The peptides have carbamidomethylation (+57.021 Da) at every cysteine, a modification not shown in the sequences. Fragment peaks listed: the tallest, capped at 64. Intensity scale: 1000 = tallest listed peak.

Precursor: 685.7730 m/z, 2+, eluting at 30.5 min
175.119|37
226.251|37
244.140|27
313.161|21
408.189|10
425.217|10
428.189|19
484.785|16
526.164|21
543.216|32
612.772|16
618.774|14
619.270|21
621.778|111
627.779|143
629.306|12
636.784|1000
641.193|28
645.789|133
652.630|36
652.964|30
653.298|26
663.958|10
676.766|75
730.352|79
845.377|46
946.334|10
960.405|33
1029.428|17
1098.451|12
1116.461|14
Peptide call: RSS[+79.9663]DDTGFSYR, high
Molecular formula: C53H80N17O24P
Precursor error: +1.1 ppm
Explained intensity: 72%
Backbone bonds with an ion: 7 of 10
Neutral mass: 1369.531 Da
Marked peaks:
  175.119 y1+ +R
  425.217 y3+ +SY
  629.306 y5+ +GF
  730.352 y6+ +T
  845.377 y7+ +D
  960.405 y8+ +D
  244.140 b2+ +RS
  526.164 b4+ +S[+79.9663]D
  641.193 b5+ +D
  946.334 b8+ +TGF
  408.189 y3-NH3+
  1029.428 y9-H3PO4+
  1116.461 y10-H3PO4+
  313.161 b3-H3PO4+
  428.189 b4-H3PO4+
  543.216 b5-H3PO4+
  1098.451 b10-H3PO4+
  636.784 precursor-H3PO4++
  676.766 precursor-H2O++

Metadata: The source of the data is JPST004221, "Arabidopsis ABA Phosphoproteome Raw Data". Organism of origin: Arabidopsis thaliana. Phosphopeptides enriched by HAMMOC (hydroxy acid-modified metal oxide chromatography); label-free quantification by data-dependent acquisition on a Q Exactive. Sample details: strain: Col-0; genotype: wild type; material: root; treatment: abscisic acid (ABA); dose: 50 µM; time: 0 min; extract: phosphopeptide enrichment (HAMMOC). Protein cleavage by trypsin. MS2 spectra: HCD, acquired on Q Exactive.